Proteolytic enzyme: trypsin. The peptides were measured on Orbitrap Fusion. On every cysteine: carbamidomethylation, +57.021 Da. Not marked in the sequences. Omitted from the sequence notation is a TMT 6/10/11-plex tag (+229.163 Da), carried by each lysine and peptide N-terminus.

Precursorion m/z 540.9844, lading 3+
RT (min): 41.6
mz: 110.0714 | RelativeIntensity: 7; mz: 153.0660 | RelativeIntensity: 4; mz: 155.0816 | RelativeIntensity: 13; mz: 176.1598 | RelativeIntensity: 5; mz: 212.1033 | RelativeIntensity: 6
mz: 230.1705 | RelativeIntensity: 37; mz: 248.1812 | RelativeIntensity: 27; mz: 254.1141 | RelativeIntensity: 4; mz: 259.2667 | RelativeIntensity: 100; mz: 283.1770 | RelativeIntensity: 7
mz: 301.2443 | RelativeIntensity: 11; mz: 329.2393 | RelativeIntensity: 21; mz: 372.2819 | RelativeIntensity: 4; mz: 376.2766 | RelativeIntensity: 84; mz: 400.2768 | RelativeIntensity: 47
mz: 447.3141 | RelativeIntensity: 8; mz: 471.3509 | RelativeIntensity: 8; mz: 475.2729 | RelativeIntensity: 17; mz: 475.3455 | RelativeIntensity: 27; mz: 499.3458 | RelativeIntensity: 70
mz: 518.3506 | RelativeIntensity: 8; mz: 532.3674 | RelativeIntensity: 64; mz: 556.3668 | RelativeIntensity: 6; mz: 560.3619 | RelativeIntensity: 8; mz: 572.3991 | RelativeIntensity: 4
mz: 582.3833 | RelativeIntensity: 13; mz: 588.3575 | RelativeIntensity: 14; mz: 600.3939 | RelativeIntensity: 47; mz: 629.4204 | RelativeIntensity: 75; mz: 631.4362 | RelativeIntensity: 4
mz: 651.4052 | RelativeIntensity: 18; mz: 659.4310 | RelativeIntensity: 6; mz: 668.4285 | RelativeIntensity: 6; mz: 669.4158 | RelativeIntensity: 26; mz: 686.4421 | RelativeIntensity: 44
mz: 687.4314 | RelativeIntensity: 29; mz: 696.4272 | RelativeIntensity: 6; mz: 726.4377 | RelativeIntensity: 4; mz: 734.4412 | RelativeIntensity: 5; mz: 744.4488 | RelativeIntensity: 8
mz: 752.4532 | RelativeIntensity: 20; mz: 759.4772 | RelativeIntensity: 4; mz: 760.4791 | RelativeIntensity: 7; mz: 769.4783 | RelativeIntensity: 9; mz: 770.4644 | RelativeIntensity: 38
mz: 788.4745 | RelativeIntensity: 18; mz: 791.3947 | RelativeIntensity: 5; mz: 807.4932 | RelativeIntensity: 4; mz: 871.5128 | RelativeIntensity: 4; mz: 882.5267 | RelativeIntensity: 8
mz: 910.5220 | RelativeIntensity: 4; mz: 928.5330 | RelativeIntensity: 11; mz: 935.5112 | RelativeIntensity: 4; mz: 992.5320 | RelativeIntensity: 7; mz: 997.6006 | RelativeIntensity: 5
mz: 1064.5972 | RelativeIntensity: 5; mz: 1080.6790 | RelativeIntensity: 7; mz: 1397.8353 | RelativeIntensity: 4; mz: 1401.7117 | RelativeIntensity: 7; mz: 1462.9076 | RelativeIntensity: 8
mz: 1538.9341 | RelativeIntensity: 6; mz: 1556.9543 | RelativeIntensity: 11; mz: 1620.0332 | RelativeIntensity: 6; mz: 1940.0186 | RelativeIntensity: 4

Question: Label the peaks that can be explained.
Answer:
y1 +K: 376.28
y2 +V: 475.35
y3 +G: 532.37
y4 +P: 629.42
y5 +G: 686.44
b1 +V: 329.24
b2 +A: 400.28
b3 +V: 499.35
b4 +T: 600.39
b5 +S: 687.43
b6 +T: 788.47
b7 +M(ox): 935.51
b8 +G: 992.53
y6-CH4SO: 769.48
b4-H2O: 582.38
b5-H2O: 669.42
b6-H2O: 770.46
b7-CH4SO: 871.51
b8-CH4SO: 928.53
a1: 301.24
a2: 372.28
a3: 471.35
a4: 572.40
a5: 659.43
a6: 760.48
internal GP: 155.08
internal GPG: 212.10
whole tag: 230.17

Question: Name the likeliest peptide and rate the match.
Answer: VAVTSTM(ox)GPGVK
Probability correct: 0.99

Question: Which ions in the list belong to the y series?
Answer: y1, y2, y3, y4 and y5.

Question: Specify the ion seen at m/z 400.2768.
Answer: What appears at m/z 400.2768 is b2, namely the first 2 residues (VA), charge 1+.

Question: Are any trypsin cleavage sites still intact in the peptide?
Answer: No missed cleavages.